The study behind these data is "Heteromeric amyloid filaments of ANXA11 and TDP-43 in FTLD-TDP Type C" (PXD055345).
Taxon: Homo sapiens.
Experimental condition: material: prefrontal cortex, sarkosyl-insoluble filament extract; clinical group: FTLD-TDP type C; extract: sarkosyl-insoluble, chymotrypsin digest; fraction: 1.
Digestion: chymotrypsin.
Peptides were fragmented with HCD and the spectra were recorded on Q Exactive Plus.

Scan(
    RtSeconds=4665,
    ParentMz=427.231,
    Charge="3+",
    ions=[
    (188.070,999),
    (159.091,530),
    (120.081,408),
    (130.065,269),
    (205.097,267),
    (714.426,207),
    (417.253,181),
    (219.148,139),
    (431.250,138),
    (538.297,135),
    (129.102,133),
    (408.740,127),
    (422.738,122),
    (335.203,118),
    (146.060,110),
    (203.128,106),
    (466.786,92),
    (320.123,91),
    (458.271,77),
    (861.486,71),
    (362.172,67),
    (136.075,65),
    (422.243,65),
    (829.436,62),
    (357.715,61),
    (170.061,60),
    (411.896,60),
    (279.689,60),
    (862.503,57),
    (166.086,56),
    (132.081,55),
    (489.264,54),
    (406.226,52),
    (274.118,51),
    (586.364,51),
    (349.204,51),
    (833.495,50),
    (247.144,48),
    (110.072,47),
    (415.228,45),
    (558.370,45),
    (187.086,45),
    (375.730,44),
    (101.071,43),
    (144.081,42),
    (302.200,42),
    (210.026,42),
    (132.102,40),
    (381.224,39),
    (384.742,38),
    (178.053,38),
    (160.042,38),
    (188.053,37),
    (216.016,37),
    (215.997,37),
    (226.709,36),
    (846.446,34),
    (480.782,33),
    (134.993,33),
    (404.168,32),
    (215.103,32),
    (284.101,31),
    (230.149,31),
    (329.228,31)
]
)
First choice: TKRSIQFVDW
Confidence in the match: 99%
Mods: none
Chemical formula: C59H90N16O16
Calculated monoisotopic mass: 1278.6721 Da
Matched intensity: 40%
Cleavages seen: 6 of 9
Observed mass: 1278.671 Da
Specificity: one end was not made by the enzyme
Order not fixed by the main ion series: T1-K2, R3-I5
Peak assignments:
159.09 imm W
120.08 imm F
205.10 y1
714.43 b6
431.25 b7(2+)
538.30 b9(2+)
422.74 b7-NH3(2+)
320.12 y2
861.49 b7
362.17 int. FVD
422.24 b7-H2O(2+)
357.72 b6(2+)
586.36 b5
349.20 b6-NH3(2+)
833.50 a7
558.37 a5
187.09 y1-H2O
101.07 imm Q
480.78 b8(2+)
230.15 b2